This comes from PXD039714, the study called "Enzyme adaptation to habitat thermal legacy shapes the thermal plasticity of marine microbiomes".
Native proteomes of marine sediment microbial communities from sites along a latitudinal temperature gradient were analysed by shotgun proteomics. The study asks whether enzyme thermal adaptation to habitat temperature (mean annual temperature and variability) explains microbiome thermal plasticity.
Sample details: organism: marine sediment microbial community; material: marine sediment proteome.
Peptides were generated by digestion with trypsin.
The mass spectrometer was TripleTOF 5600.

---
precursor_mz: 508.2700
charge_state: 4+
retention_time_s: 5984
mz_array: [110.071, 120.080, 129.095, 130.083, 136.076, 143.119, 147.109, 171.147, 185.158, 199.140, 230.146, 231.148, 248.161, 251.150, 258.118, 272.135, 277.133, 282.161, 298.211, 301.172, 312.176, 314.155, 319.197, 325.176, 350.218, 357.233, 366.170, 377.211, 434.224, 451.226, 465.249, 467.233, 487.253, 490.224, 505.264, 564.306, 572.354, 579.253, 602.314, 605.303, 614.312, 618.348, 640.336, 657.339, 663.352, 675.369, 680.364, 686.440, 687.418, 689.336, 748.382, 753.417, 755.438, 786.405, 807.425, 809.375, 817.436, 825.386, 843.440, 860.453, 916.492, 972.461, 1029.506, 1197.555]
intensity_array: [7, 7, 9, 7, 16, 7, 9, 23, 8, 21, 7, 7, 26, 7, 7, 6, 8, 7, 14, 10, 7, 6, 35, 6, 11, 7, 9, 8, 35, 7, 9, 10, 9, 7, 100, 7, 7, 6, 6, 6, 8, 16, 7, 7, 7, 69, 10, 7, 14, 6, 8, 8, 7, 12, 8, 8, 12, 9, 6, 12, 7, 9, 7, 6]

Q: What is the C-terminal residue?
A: Lysine (K).

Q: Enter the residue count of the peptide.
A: Its length is 19 residues.

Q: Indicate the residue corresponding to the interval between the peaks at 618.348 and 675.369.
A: The observed gap, 57.021, agrees with the residue mass of glycine (G), 57.021.

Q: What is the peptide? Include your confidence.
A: VVVLHDKDTYGQGLADATK 0.99

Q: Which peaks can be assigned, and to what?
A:
- immonium H, 110.071
- immonium Y, 136.076
- a2, 171.147
- y2-H2O, 230.146
- y2, 248.161
- int LH, 251.150
- b3, 298.211
- y3, 319.197
- int VLH, 350.218
- y4, 434.224
- int VLHD, 465.249
- y5-H2O, 487.253
- y5, 505.264
- b11²⁺, 614.312
- y6, 618.348
- y7, 675.369
- y8-NH3, 786.405
- y9, 860.453

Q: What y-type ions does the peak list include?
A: y2, y3, y4, y5, y6, y7 and y9.

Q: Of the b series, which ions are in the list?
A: b3 and b11.

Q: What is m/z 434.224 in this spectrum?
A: That's y4 at m/z 434.224, in other words the last 4 residues (DATK), charge 1+.

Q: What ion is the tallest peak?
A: Assignment for m/z 505.264: y5, i.e. the last 5 residues (ADATK), charge 1+.